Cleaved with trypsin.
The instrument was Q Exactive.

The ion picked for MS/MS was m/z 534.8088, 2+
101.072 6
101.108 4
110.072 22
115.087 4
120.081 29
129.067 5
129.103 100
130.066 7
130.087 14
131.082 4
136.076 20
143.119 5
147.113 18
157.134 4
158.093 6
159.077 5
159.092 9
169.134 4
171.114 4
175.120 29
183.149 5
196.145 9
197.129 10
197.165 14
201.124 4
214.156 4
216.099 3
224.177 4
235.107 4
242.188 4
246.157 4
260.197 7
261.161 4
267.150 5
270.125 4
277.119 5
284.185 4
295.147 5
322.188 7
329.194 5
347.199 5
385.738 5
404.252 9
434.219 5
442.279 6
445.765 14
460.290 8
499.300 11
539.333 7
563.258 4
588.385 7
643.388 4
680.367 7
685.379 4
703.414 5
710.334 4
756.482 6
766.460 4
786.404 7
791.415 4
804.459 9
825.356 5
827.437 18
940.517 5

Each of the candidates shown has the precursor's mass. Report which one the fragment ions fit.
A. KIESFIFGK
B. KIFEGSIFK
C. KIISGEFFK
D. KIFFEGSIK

KIFFEGSIK, candidate D.

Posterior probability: 0.99
Fragment matches:
101.108  a1
120.081  immonium F
129.103  y1-H2O
130.087  y1-NH3
147.113  y1
224.177  b2-H2O
242.188  b2
260.197  y2
267.150  y5(2+)
404.252  y4
680.367  y6
791.415  b7-H2O
827.437  y7
940.517  y8